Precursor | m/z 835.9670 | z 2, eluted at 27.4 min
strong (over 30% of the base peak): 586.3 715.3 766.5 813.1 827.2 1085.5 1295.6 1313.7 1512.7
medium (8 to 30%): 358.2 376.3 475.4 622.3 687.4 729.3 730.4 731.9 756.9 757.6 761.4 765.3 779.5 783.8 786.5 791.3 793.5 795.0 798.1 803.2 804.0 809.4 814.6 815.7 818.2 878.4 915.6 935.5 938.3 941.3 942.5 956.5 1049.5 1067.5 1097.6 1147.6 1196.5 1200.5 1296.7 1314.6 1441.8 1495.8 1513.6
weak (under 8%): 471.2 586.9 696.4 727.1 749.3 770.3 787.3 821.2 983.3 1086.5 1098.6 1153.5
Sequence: (tmt)-QIDEYGNFVK(tmt)
Confidence in the match: firm
PTMs: a TMT 6/10/11-plex tag on the N-terminus and a TMT 6/10/11-plex tag on K10 | Formula: C71[13C]8H121N15[15N]2O22 | Calculated mass: 1669.9081 Da | Share of listed intensity explained: 49% | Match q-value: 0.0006 | Protein: Aspartate--tRNA ligase (aspS, Q8XCI7) | Organism: Escherichia coli | Neutral mass: 1669.919 Da
Fragment ions: 358.2 (b1), 376.3 (y1), 471.2 (b2), 475.4 (y2), 586.3 (b3), 622.3 (y3), 687.4 (a4), 715.3 (b4), 793.5 (y5), 827.2 (precursor-H2O 2+), 878.4 (b5), 935.5 (b6), 956.5 (y6), 1049.5 (b7), 1067.5 (y7-H2O), 1085.5 (y7), 1086.5 (y7 13C), 1196.5 (b8), 1200.5 (y8), 1295.6 (b9), 1296.7 (b9 13C), 1313.7 (y9), 1314.6 (y9 13C)

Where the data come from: Taxon: Escherichia coli. DH5-alpha E. coli grown in LB, lysed, trypsin-digested, TMT-labelled and multiplexed with varying carrier proteome and BSA; analysed on Orbitrap Fusion by data-dependent MS2 or SPS-MS3 with real-time search. Conditions of this sample: strain: DH5-alpha; material: cell lysate digest; medium: LB broth. Protein cleavage by trypsin. Run on Orbitrap Fusion, fragmented with CID. Expect fragment mass errors of up to 0.5 m/z.